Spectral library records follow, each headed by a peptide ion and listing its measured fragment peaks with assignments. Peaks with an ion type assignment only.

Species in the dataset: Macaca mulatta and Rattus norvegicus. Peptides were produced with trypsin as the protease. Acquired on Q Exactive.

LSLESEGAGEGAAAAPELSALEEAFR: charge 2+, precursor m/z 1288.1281
201.121(4) b2
243.133(4) internal LE
296.194(4) b3-H2O
312.152(2) internal SLE-H2O
315.128(1) internal EGAG
322.185(5) y2
330.164(5) internal SLE
393.222(8) y3
443.248(2) b4
522.263(8) y4
641.314(1) b6-H2O
651.306(9) y5
698.335(2) b7-H2O
716.343(2) b7
764.386(7) y6
769.367(4) b8-H2O
787.378(2) b8
835.424(5) y7
922.453(16) y8
955.439(2) b10-H2O
973.443(2) b10
1035.539(10) y9
1083.483(4) b12-H2O
1101.494(2) b12
1164.582(2) y10
1172.535(4) b13
1225.562(4) b14-H2O
1243.609(4) y11-H2O
1261.634(100) y11
1296.596(3) b15-H2O
1314.613(2) b15
1332.669(51) y12
1403.707(40) y13
1474.744(35) y14
1545.772(11) y15
1602.804(37) y16
1731.852(10) y17
1788.870(25) y18
1859.899(6) y19
1916.912(18) y20
2132.978(6) y22
Estimated confidence: firm

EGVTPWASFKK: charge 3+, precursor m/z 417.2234
102.055(12) a1
120.080(16) imm. F
129.102(100) y1-H2O
130.086(23) y1-NH3
147.112(24) y1
157.097(5) internal GV
159.091(35) imm. W
169.060(19) b2-H2O
171.112(11) internal TP-CO
173.128(14) internal VT-CO
187.070(4) b2
199.108(8) internal TP
201.122(14) internal VT
256.144(30) internal PW-CO
257.195(4) y2-H2O
258.144(5) a3
268.129(17) b3-H2O
275.206(12) y2
276.169(15) internal FK
284.138(30) internal PW
355.174(11) internal PWA
363.202(4) internal SFK
369.176(34) b4-H2O
385.185(5) internal TPW
422.277(8) y3
423.232(6) y7-H2O++
432.241(54) y7++
442.207(5) internal PWAS
482.763(9) y8++
509.306(27) y4
580.343(62) y5
589.273(4) internal PWASF
717.364(5) internal PWASFK
766.421(49) y6
863.469(9) y7
Estimated confidence: firm